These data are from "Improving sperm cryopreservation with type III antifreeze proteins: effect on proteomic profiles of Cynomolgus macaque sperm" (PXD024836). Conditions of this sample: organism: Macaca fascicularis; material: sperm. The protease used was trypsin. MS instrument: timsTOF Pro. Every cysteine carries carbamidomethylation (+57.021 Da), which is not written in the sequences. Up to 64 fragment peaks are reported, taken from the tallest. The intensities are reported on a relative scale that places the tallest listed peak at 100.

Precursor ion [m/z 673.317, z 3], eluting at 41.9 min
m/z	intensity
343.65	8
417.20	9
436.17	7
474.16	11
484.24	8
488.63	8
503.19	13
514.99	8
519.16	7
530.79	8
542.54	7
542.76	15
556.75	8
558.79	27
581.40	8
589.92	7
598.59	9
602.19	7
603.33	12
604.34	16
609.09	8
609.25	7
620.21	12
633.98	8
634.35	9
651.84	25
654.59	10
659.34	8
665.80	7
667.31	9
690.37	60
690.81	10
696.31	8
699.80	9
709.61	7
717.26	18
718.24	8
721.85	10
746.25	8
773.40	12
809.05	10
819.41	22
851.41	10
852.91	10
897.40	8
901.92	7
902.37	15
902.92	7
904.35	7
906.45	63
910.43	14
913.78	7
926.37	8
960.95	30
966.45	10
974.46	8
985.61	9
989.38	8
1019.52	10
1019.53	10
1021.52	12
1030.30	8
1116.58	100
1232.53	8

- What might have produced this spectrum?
  PTDCGWGKPISESLESVR, 99%

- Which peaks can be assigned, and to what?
  603.33 y5
690.37 y6 +S
819.41 y7 +E
906.45 y8 +S
1019.53 y9 +I
1116.58 y10 +P
558.79 y10(2+)
852.91 y15(2+)
910.43 y16(2+) +D
960.95 y17(2+) +T
474.16 b4
717.26 b6 +GW
902.37 b8 +GK
556.75 b10(2+) +PI
901.92 y16-17(2+)
699.80 b13-17(2+)
667.31 precursor-18(3+)
417.20 internal-ISES
519.16 internal-DCGW

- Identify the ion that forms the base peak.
  The annotation at m/z 1116.58 is y10, which stands for the last 10 residues (PISESLESVR), charge 1+.

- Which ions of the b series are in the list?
  b4, b6, b8 and b10.

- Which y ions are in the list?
  y5, y6, y7, y8, y9, y10, y15, y16 and y17.